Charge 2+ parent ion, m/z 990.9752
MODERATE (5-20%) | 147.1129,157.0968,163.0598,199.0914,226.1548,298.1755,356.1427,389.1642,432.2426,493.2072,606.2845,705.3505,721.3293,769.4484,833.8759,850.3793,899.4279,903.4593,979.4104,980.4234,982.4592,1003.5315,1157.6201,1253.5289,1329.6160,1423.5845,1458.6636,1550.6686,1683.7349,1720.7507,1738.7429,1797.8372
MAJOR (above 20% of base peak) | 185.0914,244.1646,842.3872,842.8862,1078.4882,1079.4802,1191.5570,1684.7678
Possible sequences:
* SPIPEEHLVEESSDSTPK (99%)
Modified residues: none
Mass error: +1.7 ppm
Bond coverage: 10 of 17
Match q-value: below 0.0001
Organism: Sordaria macrospora
Neutral mass: 1979.936 Da
Residues the ladder does not order: S1-P2, P4-H7, S12-D14, S15-T16
Fragment ions: 147.11 = y1, 157.10 = a2, 185.09 = b2, 226.15 = y2-H2O, 244.16 = y2, 298.18 = b3, 356.14 = int. PEE, 432.24 = y4, 606.28 = int. PEEHL, 705.35 = int. PEEHLV, 721.33 = y7, 833.88 = y15-NH3 2+, 842.39 = y15 2+, 850.38 = y8, 903.46 = b8, 979.41 = y9, 982.46 = prec-NH3 2+, 1078.49 = y10, 1191.56 = y11, 1329.62 = b12-H2O

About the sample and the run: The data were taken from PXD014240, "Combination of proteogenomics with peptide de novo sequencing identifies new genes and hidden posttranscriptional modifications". This one is from Sordaria macrospora. Conditions of this sample: strain: R19027 (wild type); genotype: wild type; genome: PRJNA391581; material: mycelium; time: 7 days; medium: BMM liquid medium; method: trypsin digestion, pH 8. Digestion: trypsin.